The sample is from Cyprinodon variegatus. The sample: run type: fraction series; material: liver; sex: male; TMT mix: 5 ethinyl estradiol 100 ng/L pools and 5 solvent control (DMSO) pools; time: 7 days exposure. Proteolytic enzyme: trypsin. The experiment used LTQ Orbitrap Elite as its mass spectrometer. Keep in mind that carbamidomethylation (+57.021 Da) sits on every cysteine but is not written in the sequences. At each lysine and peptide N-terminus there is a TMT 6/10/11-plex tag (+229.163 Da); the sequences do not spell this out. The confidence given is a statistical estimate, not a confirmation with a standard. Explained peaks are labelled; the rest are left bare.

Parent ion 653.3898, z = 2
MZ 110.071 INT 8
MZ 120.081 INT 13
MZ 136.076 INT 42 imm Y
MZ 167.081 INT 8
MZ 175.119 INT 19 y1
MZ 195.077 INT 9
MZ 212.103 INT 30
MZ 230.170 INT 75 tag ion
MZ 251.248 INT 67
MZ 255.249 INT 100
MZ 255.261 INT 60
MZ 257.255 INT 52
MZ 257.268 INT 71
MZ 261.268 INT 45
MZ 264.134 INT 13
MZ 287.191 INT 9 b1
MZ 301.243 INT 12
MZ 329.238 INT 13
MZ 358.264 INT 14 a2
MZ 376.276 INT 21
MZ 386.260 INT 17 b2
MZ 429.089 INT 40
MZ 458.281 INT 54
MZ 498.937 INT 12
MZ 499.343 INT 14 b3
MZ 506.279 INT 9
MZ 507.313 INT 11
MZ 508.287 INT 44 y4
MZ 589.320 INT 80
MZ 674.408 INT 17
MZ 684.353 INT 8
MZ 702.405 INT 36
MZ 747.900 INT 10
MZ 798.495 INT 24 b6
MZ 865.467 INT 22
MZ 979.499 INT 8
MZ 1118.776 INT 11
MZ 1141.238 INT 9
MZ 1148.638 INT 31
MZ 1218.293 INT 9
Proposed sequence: GVILADYGLR - almost certain
Theoretical neutral mass: 1304.7655 Da
Mass error: -0.4 ppm
Matched intensity: 22%
Bond coverage: 5 of 9
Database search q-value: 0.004
Protein: Cytochrome P450 2F2-like (A0A3Q2E4Q8)
Residues: 109-118
Order not fixed by the main ion series: L4-D6, Y7-L9